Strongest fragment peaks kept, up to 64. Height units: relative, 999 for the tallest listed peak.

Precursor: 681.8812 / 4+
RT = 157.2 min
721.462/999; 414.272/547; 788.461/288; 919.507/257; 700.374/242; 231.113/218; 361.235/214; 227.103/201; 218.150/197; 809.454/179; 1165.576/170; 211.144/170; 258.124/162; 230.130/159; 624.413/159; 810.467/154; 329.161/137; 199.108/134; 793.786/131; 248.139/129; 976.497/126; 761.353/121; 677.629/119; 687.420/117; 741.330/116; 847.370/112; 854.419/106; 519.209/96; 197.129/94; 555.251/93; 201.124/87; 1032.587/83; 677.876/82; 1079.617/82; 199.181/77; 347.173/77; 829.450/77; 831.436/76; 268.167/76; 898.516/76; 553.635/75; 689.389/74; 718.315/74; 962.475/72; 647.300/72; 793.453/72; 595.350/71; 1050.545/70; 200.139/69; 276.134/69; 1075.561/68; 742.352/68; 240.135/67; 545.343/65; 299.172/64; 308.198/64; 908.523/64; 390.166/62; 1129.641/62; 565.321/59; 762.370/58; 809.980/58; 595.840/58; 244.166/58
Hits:
- QFAPEYEKIANILKDKDPPIPVAK	high, 90%
Chemical formula: C127H202N30O36
Monoisotopic mass: 2723.4898 Da
Explained intensity: 58%
Bonds covered: 8 of 23
Taxon: Homo sapiens
Precursor neutral mass: 2723.496 Da
Order not shown by the fragments: Q1-F2, P4-I9, A10-K14, D15-D17, P19-I20, P21-V22, A23-K24
What each peak is: 721.462 is y7 | 414.272 is y4 | 361.235 is y7^2+ | 227.103 is int PE | 218.150 is y2 | 211.144 is int PI | 258.124 is b2-H2O | 624.413 is y6 | 329.161 is b3-H2O | 199.108 is int PE-CO | 793.786 is y21^3+ isotope | 248.139 is a2 | 677.629 is parent-NH3^4+ | 847.370 is b7-H2O | 519.209 is int PEYE | 197.129 is int PV | 555.251 is b5-H2O | 201.124 is y2-NH3 | 677.876 is parent-NH3^4+ isotope | 1079.617 is y10 | 347.173 is b3 | 268.167 is int PVA | 718.315 is b6-H2O | 647.300 is int PEYEK | 793.453 is y21^3+ | 595.350 is y11-H2O^2+ | 200.139 is y2-H2O | 276.134 is b2 | 299.172 is int IAN | 308.198 is int PPI | 390.166 is int PEY | 809.980 is y15^2+ | 595.840 is y11-NH3^2+

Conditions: In terms of species, the sample is from Homo sapiens. Proteolysis was carried out with trypsin. Acquired with HCD fragmentation.